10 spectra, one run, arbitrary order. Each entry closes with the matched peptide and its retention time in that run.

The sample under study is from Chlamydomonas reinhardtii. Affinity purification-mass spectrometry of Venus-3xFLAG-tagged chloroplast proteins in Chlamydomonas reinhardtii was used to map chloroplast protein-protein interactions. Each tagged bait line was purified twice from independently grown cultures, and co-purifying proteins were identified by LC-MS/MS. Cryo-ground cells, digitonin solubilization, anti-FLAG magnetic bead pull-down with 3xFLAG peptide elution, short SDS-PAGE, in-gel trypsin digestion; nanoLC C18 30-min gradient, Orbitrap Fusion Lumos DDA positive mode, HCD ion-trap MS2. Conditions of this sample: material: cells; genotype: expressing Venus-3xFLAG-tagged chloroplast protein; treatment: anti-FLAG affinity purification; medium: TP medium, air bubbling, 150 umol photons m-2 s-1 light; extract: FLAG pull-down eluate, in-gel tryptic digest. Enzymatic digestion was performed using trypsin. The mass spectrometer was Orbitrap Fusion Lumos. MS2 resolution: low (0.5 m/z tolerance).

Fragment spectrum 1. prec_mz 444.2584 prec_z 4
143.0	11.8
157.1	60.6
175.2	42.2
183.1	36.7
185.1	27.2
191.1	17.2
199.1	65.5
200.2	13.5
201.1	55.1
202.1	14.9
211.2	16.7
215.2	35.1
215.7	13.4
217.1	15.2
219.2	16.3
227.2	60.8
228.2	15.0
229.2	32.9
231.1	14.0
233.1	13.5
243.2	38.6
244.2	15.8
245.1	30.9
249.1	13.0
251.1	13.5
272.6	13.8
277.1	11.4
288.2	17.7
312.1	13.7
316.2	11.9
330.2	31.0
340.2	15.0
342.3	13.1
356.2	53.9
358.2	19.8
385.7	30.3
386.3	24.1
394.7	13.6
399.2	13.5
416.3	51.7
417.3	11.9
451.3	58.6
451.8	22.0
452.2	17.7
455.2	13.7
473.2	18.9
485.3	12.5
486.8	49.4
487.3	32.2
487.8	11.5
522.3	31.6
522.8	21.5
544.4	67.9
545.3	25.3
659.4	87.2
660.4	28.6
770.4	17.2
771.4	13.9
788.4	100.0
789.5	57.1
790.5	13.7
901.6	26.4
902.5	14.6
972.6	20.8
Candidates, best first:
* LLEVEFAALEDKKLR (0.99)
Ion assignments: 788.4 -> y(6), 659.4 -> y(5), 544.4 -> y(4), 199.1 -> a(2), 227.2 -> b(2), 157.1 -> y(1)-H2O, 451.3 -> y(7)++, 789.5 -> y(6) isotope, 356.2 -> b(3), 416.3 -> y(3), 486.8 -> y(8)++, 175.2 -> y(1), 522.3 -> y(9)++, 330.2 -> y(5)++, 901.6 -> y(7), 545.3 -> y(4) isotope, 972.6 -> y(8), 288.2 -> y(2), 770.4 -> y(6)-H2O, 902.5 -> y(7) isotope, 455.2 -> b(4), 394.7 -> y(6)++, 399.2 -> y(3)-NH3, 417.3 -> y(3) isotope
RT (min): 31.7

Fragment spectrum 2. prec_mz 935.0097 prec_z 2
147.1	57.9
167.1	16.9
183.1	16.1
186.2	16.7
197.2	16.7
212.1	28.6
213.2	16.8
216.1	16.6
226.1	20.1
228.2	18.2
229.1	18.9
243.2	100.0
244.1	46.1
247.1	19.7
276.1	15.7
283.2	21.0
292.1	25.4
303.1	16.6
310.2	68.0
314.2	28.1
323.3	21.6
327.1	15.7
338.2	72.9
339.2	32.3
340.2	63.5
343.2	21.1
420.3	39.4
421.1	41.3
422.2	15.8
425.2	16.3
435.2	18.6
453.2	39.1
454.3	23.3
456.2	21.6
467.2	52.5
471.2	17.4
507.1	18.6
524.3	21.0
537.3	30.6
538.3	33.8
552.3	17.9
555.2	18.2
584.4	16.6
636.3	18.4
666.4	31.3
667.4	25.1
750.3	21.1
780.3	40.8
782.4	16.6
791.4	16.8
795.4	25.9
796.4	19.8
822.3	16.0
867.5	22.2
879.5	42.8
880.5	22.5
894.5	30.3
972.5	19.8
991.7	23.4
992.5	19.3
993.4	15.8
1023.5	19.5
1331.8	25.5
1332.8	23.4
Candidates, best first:
* (-17.03)-QILEAPNKLVNEVQYK (0.99)
Ion assignments: 338.2 -> b(3), 310.2 -> y(2) or a(3), 147.1 -> y(1), 467.2 -> b(4), 879.5 -> y(7), 780.3 -> y(6), 420.3 -> y(3)-H2O, 538.3 -> b(5), 666.4 -> y(5), 537.3 -> y(4), 1331.8 -> y(11), 292.1 -> y(2)-H2O, 880.5 -> y(7) isotope, 972.5 -> b(9)-H2O, 197.2 -> a(2)
RT (min): 30.5

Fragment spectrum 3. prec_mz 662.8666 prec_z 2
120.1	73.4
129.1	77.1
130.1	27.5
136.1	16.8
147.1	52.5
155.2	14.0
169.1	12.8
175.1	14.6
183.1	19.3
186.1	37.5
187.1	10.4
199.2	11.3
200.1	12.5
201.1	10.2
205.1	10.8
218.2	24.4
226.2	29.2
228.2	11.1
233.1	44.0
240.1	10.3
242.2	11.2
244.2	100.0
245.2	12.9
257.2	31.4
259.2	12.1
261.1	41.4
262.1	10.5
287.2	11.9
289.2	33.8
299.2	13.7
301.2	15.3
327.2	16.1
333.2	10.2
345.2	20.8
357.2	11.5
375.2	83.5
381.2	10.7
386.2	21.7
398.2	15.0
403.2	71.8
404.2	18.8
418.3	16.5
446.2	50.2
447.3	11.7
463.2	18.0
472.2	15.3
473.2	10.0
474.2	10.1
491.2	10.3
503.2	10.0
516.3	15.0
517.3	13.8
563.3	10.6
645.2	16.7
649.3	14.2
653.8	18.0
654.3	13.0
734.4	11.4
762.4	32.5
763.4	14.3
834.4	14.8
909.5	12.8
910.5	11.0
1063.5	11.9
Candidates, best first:
* KGTGFSALFATPK (0.99)
Ion assignments: 244.2 -> y(2), 129.1 -> y(1)-H2O, 120.1 -> Imm-F, 147.1 -> y(1), 186.1 -> b(2), 762.4 -> b(8), 226.2 -> y(2)-H2O, 345.2 -> y(3), 463.2 -> a(5), 653.8 -> p-H2O++, 327.2 -> b(4)-NH3 or y(3)-H2O, 398.2 -> y(4)-H2O, 834.4 -> y(8), 763.4 -> b(8) isotope, 649.3 -> b(7), 169.1 -> b(2)-NH3, 909.5 -> b(9), 259.2 -> a(3), 287.2 -> b(3), 1063.5 -> b(11)-H2O, 734.4 -> a(8), 563.3 -> y(5), 491.2 -> b(5), 474.2 -> b(5)-NH3
RT (min): 30.3

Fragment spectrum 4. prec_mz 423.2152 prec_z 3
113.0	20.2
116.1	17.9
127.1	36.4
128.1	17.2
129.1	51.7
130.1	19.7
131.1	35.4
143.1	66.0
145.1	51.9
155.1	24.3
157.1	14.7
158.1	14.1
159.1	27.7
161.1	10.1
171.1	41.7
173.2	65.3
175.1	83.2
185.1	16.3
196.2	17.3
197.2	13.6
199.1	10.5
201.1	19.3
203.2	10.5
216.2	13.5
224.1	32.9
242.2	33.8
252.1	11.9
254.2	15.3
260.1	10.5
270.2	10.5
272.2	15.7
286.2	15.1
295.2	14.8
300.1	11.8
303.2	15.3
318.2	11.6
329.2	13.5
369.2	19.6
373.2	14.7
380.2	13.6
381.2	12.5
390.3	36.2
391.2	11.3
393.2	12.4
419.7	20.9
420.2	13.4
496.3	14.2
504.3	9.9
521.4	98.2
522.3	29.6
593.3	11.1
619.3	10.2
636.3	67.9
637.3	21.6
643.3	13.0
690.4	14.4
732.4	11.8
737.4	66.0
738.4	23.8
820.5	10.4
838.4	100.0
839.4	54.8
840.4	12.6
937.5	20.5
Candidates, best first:
* ASTAVTTDMSKR (0.99)
Ion assignments: 838.4 -> y(7), 521.4 -> y(4), 175.1 -> y(1), 636.3 -> y(5), 737.4 -> y(6), 839.4 -> y(7) isotope, 390.3 -> y(3), 131.1 -> a(2), 522.3 -> y(4) isotope, 159.1 -> b(2), 738.4 -> y(6) isotope, 637.3 -> y(5) isotope, 419.7 -> y(7)++, 937.5 -> y(8), 369.2 -> y(6)++, 303.2 -> y(2), 286.2 -> y(2)-NH3, 157.1 -> y(1)-H2O, 373.2 -> y(3)-NH3, 391.2 -> y(3) isotope, 260.1 -> b(3), 619.3 -> y(5)-NH3, 504.3 -> y(4)-NH3
RT (min): 21.9

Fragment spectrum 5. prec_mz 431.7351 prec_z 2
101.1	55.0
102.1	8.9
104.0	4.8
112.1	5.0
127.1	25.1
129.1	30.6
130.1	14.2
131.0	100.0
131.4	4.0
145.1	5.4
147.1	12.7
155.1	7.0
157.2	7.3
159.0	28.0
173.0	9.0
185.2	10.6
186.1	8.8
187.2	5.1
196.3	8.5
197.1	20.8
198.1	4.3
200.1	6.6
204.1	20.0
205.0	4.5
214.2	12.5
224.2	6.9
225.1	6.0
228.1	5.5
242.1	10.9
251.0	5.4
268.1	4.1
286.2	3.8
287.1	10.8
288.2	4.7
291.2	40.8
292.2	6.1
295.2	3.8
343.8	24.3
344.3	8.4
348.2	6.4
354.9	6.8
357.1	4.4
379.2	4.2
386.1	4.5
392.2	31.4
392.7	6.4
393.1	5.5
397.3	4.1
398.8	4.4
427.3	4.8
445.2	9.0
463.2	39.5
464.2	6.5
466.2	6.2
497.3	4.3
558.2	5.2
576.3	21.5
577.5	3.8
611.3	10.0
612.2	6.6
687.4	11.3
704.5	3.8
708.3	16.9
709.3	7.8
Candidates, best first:
* SAQIATSGK (0.99)
Ion assignments: 131.0 -> a(2), 291.2 -> y(3), 463.2 -> y(5), 392.2 -> y(4), 129.1 -> y(1)-H2O, 159.0 -> b(2), 576.3 -> y(6), 204.1 -> y(2), 147.1 -> y(1), 687.4 -> y(7)-NH3, 287.1 -> b(3), 445.2 -> y(5)-H2O, 464.2 -> y(5) isotope, 558.2 -> y(6)-H2O, 577.5 -> y(6) isotope
RT (min): 20.7

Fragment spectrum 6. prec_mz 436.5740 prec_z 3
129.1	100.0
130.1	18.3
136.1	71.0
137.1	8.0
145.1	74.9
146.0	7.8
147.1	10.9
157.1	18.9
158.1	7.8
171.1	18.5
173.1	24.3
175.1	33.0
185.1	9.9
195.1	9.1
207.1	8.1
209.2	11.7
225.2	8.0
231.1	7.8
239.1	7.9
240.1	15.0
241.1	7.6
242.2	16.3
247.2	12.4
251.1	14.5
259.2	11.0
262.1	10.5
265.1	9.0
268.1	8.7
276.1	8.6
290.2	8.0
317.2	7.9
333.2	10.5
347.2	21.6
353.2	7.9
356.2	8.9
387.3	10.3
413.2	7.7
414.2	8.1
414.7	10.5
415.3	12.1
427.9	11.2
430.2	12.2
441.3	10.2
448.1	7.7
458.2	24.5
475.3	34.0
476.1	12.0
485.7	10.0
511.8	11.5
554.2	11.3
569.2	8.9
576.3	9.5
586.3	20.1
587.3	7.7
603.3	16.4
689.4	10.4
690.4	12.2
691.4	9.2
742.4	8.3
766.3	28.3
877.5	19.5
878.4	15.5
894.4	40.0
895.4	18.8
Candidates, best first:
* TAIKQYQQATR (0.99)
Ion assignments: 145.1 -> a(2), 136.1 -> Imm-Y, 894.4 -> y(7), 475.3 -> y(4), 175.1 -> y(1), 766.3 -> y(6), 458.2 -> y(4)-NH3, 173.1 -> b(2), 347.2 -> y(3), 586.3 -> y(5)-NH3, 157.1 -> y(1)-H2O, 895.4 -> y(7) isotope, 603.3 -> y(5), 476.1 -> y(4) isotope, 511.8 -> y(8)++, 259.2 -> y(2)-NH3, 276.1 -> y(2), 353.2 -> b(6)++, 448.1 -> y(7)++, 587.3 -> y(5)-NH3 isotope
RT (min): 21.8

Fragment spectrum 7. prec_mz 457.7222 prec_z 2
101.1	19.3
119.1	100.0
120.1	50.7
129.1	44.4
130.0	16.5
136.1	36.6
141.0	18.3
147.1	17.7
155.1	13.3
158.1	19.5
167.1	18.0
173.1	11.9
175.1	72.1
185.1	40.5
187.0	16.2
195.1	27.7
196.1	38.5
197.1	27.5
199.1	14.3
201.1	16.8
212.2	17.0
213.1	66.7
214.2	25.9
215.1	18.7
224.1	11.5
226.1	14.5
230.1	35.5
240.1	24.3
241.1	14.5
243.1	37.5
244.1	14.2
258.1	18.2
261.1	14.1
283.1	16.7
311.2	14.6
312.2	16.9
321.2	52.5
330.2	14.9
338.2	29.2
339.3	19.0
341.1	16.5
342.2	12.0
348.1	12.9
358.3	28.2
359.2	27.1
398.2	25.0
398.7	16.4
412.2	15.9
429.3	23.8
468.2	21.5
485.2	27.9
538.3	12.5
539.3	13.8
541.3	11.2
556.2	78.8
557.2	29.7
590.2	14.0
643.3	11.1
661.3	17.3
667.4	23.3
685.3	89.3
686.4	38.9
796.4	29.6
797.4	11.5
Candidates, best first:
* TQEAFYR (0.98)
Ion assignments: 685.3 -> y(5), 556.2 -> y(4), 175.1 -> y(1), 213.1 -> b(2)-NH3, 321.2 -> y(2)-NH3, 120.1 -> Imm-F, 686.4 -> y(5) isotope, 136.1 -> Imm-Y, 230.1 -> b(2), 557.2 -> y(4) isotope, 796.4 -> y(6)-NH3, 338.2 -> y(2), 485.2 -> y(3), 158.1 -> y(1)-NH3, 212.2 -> b(2)-H2O, 341.1 -> b(3)-H2O, 412.2 -> b(4)-H2O, 539.3 -> y(4)-NH3, 797.4 -> y(6)-NH3 isotope
RT (min): 23.8

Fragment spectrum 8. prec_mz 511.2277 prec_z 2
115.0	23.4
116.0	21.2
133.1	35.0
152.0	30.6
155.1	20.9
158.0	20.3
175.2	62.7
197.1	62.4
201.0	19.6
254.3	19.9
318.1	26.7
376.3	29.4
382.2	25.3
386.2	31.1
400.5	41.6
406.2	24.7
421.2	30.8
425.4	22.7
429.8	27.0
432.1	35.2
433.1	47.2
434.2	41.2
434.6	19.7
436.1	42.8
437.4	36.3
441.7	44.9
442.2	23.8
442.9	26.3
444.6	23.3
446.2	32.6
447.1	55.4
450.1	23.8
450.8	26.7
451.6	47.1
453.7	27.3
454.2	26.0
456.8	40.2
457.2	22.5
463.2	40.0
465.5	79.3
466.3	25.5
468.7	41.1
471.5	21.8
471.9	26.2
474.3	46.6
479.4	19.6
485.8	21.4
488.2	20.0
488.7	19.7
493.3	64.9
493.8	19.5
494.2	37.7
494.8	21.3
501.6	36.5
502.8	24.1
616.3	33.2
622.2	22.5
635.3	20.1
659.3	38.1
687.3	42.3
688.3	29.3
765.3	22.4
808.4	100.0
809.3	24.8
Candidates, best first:
* GRGEESAC(+57.02)R (0.99)
Ion assignments: 808.4 -> y(7), 493.3 -> y(4), 175.2 -> y(1), 197.1 -> b(2)-NH3, 687.3 -> b(7), 616.3 -> b(6), 376.3 -> y(6)++, 318.1 -> y(2)-NH3, 382.2 -> b(4)-H2O, 809.3 -> y(7) isotope, 406.2 -> y(3), 622.2 -> y(5)
RT (min): 18.9

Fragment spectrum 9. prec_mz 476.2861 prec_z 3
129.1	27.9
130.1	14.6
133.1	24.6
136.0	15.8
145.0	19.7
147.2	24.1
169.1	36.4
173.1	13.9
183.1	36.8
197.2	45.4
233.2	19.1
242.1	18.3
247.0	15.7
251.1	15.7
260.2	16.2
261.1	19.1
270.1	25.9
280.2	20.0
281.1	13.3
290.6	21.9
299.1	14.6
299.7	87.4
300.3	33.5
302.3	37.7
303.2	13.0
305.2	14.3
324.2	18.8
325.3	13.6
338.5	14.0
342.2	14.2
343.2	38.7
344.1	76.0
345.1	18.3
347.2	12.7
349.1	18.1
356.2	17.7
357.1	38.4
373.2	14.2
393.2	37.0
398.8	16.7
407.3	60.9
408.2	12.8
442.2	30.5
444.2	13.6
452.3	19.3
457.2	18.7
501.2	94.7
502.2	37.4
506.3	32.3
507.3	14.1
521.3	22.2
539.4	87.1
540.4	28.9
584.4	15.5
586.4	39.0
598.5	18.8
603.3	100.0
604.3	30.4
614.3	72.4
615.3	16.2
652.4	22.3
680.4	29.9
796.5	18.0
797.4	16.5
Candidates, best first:
* GSSIRIPLPVM(+15.99)LK (0.99)
Ion assignments: 603.3 -> y(5), 501.2 -> b(5), 614.3 -> b(6), 407.3 -> y(3) or y(7)++, 302.3 -> y(5)++, 502.2 -> b(5) isotope, 506.3 -> y(4), 604.3 -> y(5) isotope, 147.2 -> y(1), 145.0 -> b(2), 598.5 -> y(10)++, 356.2 -> b(7)++, 260.2 -> y(2), 615.3 -> b(6) isotope, 251.1 -> b(5)++, 584.4 -> b(11)++, 507.3 -> y(4) isotope
RT (min): 32.8

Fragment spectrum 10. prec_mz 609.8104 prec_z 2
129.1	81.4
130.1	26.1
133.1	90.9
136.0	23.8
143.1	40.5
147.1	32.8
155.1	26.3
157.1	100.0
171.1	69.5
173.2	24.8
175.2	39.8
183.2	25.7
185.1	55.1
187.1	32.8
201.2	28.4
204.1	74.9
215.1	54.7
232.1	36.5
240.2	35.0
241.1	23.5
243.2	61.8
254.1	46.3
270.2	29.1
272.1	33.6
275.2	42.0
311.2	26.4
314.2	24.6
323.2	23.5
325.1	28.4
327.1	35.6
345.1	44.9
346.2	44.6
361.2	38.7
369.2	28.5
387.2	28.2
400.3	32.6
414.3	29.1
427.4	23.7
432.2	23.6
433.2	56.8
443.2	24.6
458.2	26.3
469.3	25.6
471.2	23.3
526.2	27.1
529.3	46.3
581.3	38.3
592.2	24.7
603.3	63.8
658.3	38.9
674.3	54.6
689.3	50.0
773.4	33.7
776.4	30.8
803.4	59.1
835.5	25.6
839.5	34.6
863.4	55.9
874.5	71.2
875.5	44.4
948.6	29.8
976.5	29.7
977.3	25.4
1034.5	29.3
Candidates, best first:
* ALC(+57.02)AEAGLSAAGK (0.99)
Ion assignments: 157.1 -> a(2), 129.1 -> y(1)-H2O, 204.1 -> y(2), 874.5 -> y(10), 603.3 -> y(7), 803.4 -> y(9), 433.2 -> y(5), 185.1 -> b(2), 674.3 -> y(8), 345.1 -> b(3), 346.2 -> y(4), 875.5 -> y(10) isotope, 275.2 -> y(3), 327.1 -> b(3)-H2O, 147.1 -> y(1), 1034.5 -> y(11)
RT (min): 25.1